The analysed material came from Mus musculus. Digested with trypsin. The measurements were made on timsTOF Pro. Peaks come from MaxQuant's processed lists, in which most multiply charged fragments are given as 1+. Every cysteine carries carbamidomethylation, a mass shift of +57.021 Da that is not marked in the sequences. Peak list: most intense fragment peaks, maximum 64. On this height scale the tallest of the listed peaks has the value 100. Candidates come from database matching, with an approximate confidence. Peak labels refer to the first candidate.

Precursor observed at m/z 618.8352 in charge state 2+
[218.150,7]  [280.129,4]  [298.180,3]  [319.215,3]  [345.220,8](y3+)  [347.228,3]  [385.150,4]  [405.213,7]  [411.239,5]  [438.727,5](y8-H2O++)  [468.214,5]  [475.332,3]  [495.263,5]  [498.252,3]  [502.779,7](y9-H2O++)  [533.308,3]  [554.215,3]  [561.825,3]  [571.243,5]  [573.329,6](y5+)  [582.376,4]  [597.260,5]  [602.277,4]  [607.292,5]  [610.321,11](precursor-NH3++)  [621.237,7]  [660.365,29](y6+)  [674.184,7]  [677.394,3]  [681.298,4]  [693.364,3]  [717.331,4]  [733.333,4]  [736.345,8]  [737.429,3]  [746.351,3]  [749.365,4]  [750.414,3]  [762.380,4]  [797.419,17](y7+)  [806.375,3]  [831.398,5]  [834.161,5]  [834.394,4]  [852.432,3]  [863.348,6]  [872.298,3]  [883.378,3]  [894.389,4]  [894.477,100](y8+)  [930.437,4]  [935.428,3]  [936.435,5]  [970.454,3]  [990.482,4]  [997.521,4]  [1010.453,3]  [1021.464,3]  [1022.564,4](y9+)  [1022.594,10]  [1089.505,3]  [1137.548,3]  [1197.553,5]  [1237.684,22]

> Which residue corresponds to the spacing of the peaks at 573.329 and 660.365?
The gap amounts to 87.036; the matching residue is serine (S) at residue mass 87.032.

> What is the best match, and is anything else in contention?
- DVKPHSLDGLR: 0.99

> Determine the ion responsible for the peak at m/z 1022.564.
Ion y9+ is the peak at m/z 1022.564: the last 9 residues (KPHSLDGLR), charge 1+.

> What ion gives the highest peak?
The ion at m/z 894.477 is y8+, corresponding to the last 8 residues (PHSLDGLR), charge 1+.

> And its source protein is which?
Transmembrane 9 superfamily member 1 (Tm9sf1, Q9DBU0), residues 183 to 193.